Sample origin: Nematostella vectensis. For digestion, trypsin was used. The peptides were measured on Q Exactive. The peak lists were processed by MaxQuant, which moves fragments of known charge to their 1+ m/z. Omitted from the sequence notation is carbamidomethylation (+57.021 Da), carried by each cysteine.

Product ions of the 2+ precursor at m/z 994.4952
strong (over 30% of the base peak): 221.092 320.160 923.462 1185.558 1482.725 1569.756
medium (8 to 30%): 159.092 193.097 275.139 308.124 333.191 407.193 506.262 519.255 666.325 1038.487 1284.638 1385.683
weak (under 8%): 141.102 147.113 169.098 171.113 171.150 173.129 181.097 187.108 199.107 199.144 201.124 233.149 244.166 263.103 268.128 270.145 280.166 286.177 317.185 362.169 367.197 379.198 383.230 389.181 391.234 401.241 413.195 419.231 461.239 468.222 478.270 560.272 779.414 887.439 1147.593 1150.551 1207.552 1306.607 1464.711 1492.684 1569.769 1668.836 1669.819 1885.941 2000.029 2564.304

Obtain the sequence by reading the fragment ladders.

The 2+ precursor at m/z 994.4952 corresponds to a neutral mass of 1986.976 Da.

From the C-terminus, the y series, with water plus one proton (19.018) as its origin:
y1 147.113: +128.095 = K
y2 333.191: +186.078 = W
y(n) 519.255: +186.064 = perhaps W, or A + D, or E + G (order unknown)
y(n) 666.325: +147.070 = F
y(n) 779.414: +113.089 = L/I
y(n) 923.462: +144.048 = perhaps G + S (order unknown)
y(n) 1038.487: +115.025 = D
y(n) 1185.558: +147.071 = F
y(n) 1284.638: +99.080 = V
y(n) 1385.683: +101.045 = T
y(n) 1482.725: +97.042 = P
y(n) 1569.756: +87.031 = S
y(n) 1668.836: +99.080 = V
Gap from the last y ion to MH+: 319.15 = perhaps R + Y (order unknown)

b ladder as read from the N-terminus, with a proton (1.007) as the base:
b2 221.092: +220.085 = perhaps G + Y (order unknown)
b3 320.160: +99.068 = V
b4 419.231: +99.071 = V
b5 506.262: +87.031 = S

Partial sequence: [220.085 Da]VVSPTVFD[144.048 Da]LF[186.064 Da]WK. L is written for L/I.

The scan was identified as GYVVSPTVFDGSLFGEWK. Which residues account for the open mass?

GY weighs 220.085, for the gap of 220.085.
GS weighs 144.053, for the gap of 144.048.
GE weighs 186.064, for the gap of 186.064.
The peptide's calculated mass is 1986.973 Da.

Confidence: confident, 99%
Ions assigned: 147.113 (y1), 159.092 (immonium W), 169.098 (int. VS-H2O), 171.113 (int. PT-CO), 171.150 (int. VV-CO), 173.129 (int. TV-CO), 181.097 (int. PT-H2O), 187.108 (int. VS), 193.097 (a2), 199.107 (int. PT), 199.144 (int. VV), 201.124 (int. TV), 221.092 (b2), 263.103 (int. FD), 286.177 (int. VVS), 320.160 (b3), 333.191 (y2), 362.169 (int. VFD), 383.230 (int. VVSP), 391.234 (a4), 419.231 (b4), 506.262 (b5), 519.255 (y4), 560.272 (int. PTVFD), 666.325 (y5), 779.414 (y6), 923.462 (y8), 1038.487 (y9), 1185.558 (y10), 1284.638 (y11), 1385.683 (y12), 1464.711 (y13-H2O), 1482.725 (y13), 1569.756 (y14), 1668.836 (y15)